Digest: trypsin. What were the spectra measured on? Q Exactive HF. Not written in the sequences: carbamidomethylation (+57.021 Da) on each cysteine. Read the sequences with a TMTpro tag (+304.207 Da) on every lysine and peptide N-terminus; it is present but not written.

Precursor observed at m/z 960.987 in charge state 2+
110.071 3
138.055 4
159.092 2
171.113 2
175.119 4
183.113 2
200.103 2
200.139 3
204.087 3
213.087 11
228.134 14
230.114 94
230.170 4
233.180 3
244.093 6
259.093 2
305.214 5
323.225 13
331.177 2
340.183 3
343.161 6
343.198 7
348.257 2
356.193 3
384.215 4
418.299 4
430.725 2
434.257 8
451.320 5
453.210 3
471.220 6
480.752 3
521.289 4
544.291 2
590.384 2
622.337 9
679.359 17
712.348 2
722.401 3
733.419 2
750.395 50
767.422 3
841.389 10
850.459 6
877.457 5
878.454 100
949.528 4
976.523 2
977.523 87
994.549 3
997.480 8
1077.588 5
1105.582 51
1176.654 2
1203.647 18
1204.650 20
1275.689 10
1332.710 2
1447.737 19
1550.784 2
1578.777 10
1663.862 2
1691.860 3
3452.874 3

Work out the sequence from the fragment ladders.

The neutral mass of the precursor (m/z 960.987, 2+) is 1919.959 Da.

With a proton (1.007) as the starting point, the b ladder from the N-terminus reads:
b1 434.257: +433.250 = E with the terminal +304.21
b2 521.289: +87.032 = S
b3 622.337: +101.048 = T
b4 679.359: +57.022 = G
b5 750.395: +71.036 = A
b6 878.454: +128.059 = Q
b7 977.523: +99.069 = V
b8 1105.582: +128.059 = Q
b9 1204.650: +99.068 = V
b10 1275.689: +71.039 = A
b11 1332.710: +57.021 = G
b12 1447.737: +115.027 = D
b13 1578.777: +131.040 = M
b14 1691.860: +113.083 = L/I
Step from the final b ion to the whole peptide (MH+ - H2O): 211.10 = a gap that could be N + P

These steps get as far as ESTGAQVQVAGDML<gap 211.10>, leaving the gaps open. L stands for leucine or isoleucine, which have the same mass.

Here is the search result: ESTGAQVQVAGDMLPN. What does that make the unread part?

211.10 Da is PN, whose residues add up to 211.096.
Total: 1919.958 Da calculated, 1919.959 Da from the precursor.

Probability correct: 0.99
What each peak is: int. VA = 171.113 | int. AQ = 200.103 | int. QV-CO = 200.139 | y2-NH3 = 213.087 | int. QV = 228.134 | y2 = 230.114 | int. AGD = 244.093 | whole tag = 305.214 | int. VAGD = 343.161 | y3 = 343.198 | int. QVQ = 356.193 | b1 = 434.257 | b2 = 521.289 | b3 = 622.337 | b4 = 679.359 | a5 = 722.401 | b5 = 750.395 | a6 = 850.459 | b6 = 878.454 | a7 = 949.528 | b7 = 977.523 | a8 = 1077.588 | b8 = 1105.582 | a9 = 1176.654 | b9 = 1204.650 | b10 = 1275.689 | b11 = 1332.710 | b12 = 1447.737 | a13 = 1550.784 | b13 = 1578.777 | a14 = 1663.862 | b14 = 1691.860